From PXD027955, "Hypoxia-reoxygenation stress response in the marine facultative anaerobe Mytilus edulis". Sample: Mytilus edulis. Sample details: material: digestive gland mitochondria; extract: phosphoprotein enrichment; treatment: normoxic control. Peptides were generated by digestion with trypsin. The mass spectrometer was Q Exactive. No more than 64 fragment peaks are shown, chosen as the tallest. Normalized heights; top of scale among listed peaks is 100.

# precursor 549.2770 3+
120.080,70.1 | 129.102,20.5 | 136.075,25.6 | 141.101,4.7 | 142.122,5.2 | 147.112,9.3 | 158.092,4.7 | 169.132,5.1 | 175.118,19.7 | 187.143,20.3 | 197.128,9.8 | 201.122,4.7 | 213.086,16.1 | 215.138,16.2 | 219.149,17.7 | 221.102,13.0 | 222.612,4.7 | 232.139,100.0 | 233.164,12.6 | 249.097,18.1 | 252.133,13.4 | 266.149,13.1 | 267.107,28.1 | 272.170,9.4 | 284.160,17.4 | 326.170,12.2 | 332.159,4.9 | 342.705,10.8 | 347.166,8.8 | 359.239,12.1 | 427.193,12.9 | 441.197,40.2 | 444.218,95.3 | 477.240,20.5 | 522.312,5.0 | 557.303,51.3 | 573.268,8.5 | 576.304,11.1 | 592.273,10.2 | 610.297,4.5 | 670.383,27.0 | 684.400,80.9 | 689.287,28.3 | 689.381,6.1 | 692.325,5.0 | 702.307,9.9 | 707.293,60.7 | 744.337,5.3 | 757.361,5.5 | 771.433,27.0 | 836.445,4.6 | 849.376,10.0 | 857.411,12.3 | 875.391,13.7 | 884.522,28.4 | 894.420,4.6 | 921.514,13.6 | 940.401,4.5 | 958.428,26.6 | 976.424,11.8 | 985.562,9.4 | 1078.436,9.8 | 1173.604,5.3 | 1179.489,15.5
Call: EHPDLDPATILPDGR (0.99)
Mods: none
Theoretical neutral mass: 1644.8107 Da
Precursor mass error: -1.0 ppm
Share of listed intensity explained: 56%
Cleavages seen: 10 of 14
Organism: Mytilus edulis
Residues whose order the peaks leave open: E1-H2, P3-L5, P7-A8
Assignments:
y1-NH3 158.092
y1 175.118
internal TI-CO 187.143
internal TI-H2O 197.128
internal PD 213.086
internal TI 215.138
y4(2+) 222.612
y2 232.139
b2-H2O 249.097
b2 267.107
internal PDL 326.170
y3 347.166
y4-NH3 427.193
internal PDLD 441.197
y4 444.218
y5 557.303
b5 592.273
y6 670.383
b6-H2O 689.287
b6 707.293
y7 771.433
b8 875.391
y9-H2O 921.514
b9-H2O 958.428
b9 976.424